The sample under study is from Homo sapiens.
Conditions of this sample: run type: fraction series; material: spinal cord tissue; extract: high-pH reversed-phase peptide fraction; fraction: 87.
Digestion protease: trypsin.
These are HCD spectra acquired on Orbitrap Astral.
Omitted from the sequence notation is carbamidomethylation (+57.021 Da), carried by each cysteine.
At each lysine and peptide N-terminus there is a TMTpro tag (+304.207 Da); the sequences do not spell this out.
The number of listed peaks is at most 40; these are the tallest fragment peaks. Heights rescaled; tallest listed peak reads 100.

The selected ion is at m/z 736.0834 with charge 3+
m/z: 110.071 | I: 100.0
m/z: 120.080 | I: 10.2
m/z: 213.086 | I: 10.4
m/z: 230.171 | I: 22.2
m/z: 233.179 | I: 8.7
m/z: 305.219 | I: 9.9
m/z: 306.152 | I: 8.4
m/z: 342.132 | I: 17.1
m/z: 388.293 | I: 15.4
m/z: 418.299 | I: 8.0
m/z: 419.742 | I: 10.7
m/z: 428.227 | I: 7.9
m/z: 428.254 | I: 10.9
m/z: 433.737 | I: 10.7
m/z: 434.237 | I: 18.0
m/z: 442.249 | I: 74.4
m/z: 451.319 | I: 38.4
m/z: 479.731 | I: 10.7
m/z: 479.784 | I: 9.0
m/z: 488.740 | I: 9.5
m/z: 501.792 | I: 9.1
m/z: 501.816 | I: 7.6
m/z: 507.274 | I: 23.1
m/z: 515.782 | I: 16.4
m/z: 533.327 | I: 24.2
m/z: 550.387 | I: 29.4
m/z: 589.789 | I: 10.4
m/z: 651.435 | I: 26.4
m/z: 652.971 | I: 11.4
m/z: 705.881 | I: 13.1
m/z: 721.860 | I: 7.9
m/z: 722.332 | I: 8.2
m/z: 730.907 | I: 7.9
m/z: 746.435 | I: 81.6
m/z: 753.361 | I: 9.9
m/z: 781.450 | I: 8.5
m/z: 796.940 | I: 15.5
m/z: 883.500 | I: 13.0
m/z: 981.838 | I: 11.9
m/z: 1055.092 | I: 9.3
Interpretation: LDVNHFAPDELTVK, 99%
Modifications: only the fixed ones
Formula: C88[13C]14H162N20[15N]4O29
Monoisotopic mass: 2205.2291 Da
Matched intensity: 64%
Bonds covered: 9 of 13
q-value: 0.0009
Neutral mass: 2205.228 Da
Peptide ends: one end was not made by the enzyme
Interpreted peaks: 110.071 is Imm-H; 120.080 is Imm-F; 213.086 is int PD; 418.299 is b(1); 433.737 is b(5)-NH3^2; 442.249 is b(5)^2; 451.319 is y(1); 507.274 is b(6)-NH3^2; 515.782 is b(6)^2; 533.327 is b(2); 550.387 is y(2); 651.435 is y(3); 721.860 is b(10)^2; 730.907 is y(10)^2; 746.435 is b(4); 883.500 is b(5)